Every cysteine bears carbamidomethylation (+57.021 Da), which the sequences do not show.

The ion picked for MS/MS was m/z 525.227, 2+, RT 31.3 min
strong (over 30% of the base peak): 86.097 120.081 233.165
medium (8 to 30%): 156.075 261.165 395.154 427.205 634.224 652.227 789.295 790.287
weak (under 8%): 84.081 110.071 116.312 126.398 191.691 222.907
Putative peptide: FISCDRDH (good, 85%)
Modifications: only the fixed ones
Formula: C43H64N14O15S
Calculated mass: 1048.4396 Da
Cleavages seen: 3 of 7
Source protein: Transcriptional regulator, GntR family protein (SPD_0064, A0A0H2ZMA3)
Taxon: Streptococcus pneumoniae
Observed mass: 1048.439 Da
Order not fixed by the main ion series: F1-I2, S3-D5, R6-D7
Identified fragments: 86.097: L/I immonium; 110.071: H immonium; 120.081: F immonium; 156.075: y_1; 233.165: a_2; 261.165: b_2; 395.154: y_6++; 427.205: y_3; 789.295: y_6

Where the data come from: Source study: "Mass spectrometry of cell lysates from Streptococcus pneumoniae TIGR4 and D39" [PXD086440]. Organisms in this study: Streptococcus pneumoniae TIGR4 and Streptococcus pneumoniae D39. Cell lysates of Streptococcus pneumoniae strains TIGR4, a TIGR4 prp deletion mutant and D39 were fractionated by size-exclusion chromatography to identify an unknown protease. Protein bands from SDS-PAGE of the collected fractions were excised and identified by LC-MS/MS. The sample: strain: D39; genotype: wild type; material: cell lysate; extract: size-exclusion fractions 4-5, >10 kDa, SDS-PAGE band. Peptides were produced with trypsin as the protease. Acquisition instrument: Q Exactive HF.